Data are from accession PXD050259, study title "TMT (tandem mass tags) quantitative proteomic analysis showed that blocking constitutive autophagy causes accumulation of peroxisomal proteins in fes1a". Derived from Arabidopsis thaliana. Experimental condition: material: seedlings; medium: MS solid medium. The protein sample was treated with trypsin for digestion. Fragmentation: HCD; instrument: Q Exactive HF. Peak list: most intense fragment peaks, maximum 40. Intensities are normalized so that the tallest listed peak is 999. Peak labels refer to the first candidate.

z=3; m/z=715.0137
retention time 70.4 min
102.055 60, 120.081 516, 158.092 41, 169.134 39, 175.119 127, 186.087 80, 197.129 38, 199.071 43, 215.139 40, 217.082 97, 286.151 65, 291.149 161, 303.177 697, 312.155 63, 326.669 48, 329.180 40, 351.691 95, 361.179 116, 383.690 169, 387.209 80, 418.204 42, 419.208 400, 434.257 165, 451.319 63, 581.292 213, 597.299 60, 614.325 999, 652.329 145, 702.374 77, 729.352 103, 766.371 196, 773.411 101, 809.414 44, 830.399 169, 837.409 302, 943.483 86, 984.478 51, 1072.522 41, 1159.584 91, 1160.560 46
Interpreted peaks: 102.055 -> E immonium; 120.081 -> F immonium; 158.092 -> y1-NH3; 169.134 -> internal PV-CO; 175.119 -> y1; 186.087 -> internal AN; 197.129 -> internal PV; 199.071 -> internal SE-H2O; 215.139 -> internal LT; 217.082 -> internal SE; 286.151 -> y2-NH3; 303.177 -> y2; 312.155 -> internal DPV; 418.204 -> y3; 434.257 -> b1; 581.292 -> b2; 597.299 -> y5-NH3; 614.325 -> y5; 652.329 -> b3; 702.374 -> b4-CH4SO; 729.352 -> y6; 766.371 -> b4; 773.411 -> b5-CH4SO; 809.414 -> a5; 830.399 -> y7; 837.409 -> b5; 943.483 -> y8; 984.478 -> b6; 1072.522 -> y9
Top hit: [TMTpro]-EM[Oxidation]ANAFSELTDPVDQR (confidence 99%)
Modified residues: a TMTpro tag on the N-terminus and oxidation on M2
Formula: C84[13C]7H144N22[15N]2O33S
Monoisotopic mass: 2142.0224 Da
Mass error: -1.5 ppm
Cleavages seen: 14 of 15
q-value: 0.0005
Observed mass: 2142.019 Da